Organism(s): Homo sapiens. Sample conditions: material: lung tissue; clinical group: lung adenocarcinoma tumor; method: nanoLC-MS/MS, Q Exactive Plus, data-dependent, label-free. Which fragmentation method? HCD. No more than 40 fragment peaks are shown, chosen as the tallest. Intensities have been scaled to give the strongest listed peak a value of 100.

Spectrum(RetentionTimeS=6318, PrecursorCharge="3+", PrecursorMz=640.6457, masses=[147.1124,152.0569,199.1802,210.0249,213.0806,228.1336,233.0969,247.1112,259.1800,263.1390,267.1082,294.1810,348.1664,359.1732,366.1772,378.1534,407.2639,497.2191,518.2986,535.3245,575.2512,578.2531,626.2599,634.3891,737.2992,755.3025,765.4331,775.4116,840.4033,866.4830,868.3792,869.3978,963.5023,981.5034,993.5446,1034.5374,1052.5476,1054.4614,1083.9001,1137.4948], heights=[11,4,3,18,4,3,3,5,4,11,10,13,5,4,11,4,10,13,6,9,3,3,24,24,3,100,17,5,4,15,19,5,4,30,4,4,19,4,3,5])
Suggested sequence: HEVMEEIADTMVQIFK
Chance of being right: 0.99
Alternatives: none close
PTMs: none
Molecular formula: C84H134N20O27S2
Matched intensity: 84%
Backbone bonds with an ion: 14 of 15
Protein match: Aspartate--tRNA ligase, cytoplasmic (DARS1, P14868)
Protein positions: 300-315
Precursor neutral mass: 1918.915 Da
Ion assignments: y(1) (147.1124); y(2) (294.1810); y(3) (407.2639); y(4) (535.3245); y(5) (634.3891); y(6) (765.4331); y(7) (866.4830); y(8) (981.5034); y(9) (1052.5476); b(2) (267.1082); b(3) (366.1772); b(4) (497.2191); b(5) (626.2599); b(6) (755.3025); b(6)++ (378.1534); b(7) (868.3792); b(9) (1054.4614); b(10)++ (578.2531); y(4)-NH3 (518.2986); y(8)-H2O (963.5023); y(9)-H2O (1034.5374); b(3)-H2O (348.1664); b(6)-H2O (737.2992); b(10)-H2O (1137.4948); int(VQ) (228.1336); int(TM) (233.0969); int(MVQ) (359.1732)